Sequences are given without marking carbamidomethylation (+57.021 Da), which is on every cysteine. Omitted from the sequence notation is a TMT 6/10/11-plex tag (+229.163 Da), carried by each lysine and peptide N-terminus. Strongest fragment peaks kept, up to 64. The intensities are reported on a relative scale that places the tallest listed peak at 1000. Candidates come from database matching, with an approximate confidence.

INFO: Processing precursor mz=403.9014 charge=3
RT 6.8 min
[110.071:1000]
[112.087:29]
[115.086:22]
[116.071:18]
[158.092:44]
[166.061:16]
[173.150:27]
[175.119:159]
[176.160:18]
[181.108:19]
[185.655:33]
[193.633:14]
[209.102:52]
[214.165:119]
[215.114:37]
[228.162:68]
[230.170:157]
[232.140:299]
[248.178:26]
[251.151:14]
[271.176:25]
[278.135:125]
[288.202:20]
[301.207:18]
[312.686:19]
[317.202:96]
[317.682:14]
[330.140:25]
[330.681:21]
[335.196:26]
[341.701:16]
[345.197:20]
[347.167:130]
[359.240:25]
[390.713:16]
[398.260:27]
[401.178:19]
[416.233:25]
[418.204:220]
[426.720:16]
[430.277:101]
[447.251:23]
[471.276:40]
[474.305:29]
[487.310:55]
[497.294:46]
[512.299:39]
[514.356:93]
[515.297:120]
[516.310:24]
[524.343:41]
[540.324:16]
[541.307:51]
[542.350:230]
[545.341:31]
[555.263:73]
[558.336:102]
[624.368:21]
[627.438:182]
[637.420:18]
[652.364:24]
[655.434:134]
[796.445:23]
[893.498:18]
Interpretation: SPTHQAALR
Reliability: 99%
Modified residues: only the fixed ones
Molecular formula: C49[13C]4H89N16[15N]O15
Calculated monoisotopic mass: 1208.6829 Da
Error: -0.4 ppm
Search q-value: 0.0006
Species: Homo sapiens
Neutral mass: 1208.682 Da
Matched peaks:
175.119	y1+
288.202	y2+
359.240	y3+
430.277	y4+
558.336	y5+
796.445	y7+
893.498	y8+
447.251	y8++
317.202	b1+
515.297	b3+
652.364	b4+
390.713	b5++
158.092	y1-NH3+
271.176	y2-NH3+
541.307	y5-NH3+
497.294	b3-H2O+
317.682	b4-H2O++
487.310	a3+
624.368	a4+
110.071	imm. H
112.087	imm. R-NH3
230.170	intact tag

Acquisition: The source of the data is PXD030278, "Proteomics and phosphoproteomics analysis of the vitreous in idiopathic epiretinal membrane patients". Sample origin: Homo sapiens. The sample: material: vitreous humor. The proteins were cleaved with trypsin. The measurements used Orbitrap Exploris 480 as the mass spectrometer and HCD for fragmentation.